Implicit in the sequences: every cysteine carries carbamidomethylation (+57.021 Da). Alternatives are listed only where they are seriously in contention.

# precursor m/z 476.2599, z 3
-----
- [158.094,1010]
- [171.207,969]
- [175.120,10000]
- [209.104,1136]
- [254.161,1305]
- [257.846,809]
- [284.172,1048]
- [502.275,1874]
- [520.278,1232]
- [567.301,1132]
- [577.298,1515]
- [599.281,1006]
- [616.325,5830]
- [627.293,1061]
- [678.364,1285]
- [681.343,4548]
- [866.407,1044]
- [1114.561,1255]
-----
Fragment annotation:
175.120 → y1
502.275 → y4
616.325 → y5
1114.561 → y10
520.278 → b9 2+
577.298 → b10 2+
158.094 → y1-NH3
567.301 → b5-NH3
681.343 → b6-NH3
254.161 → RP internal
Interpretation: RRPSSNLNNNVR [firm, 99%]
PTMs: none
Formula: C56H99N25O19
Theoretical neutral mass: 1425.7549 Da
Precursor error: +2.1 ppm
Bonds covered: 6 of 11
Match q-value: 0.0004
Species: Homo sapiens
Order not shown by the fragments: P3-L7

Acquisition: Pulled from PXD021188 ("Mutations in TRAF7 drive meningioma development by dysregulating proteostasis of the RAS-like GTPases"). Species sampled: Homo sapiens. The study asks how loss of the E3 ubiquitin ligase TRAF7, mutated in meningioma, rewires the proteome of primary meningeal cells. These shotgun proteome runs likely compare TRAF7 knockdown (shTRAF7) with GFP control knockdown (shGFP), in triplicate. Conditions of this sample: material: primary meningeal cells; extract: tryptic digest, total proteome. The protein sample was treated with trypsin for digestion. Spectrometer: Q Exactive HF.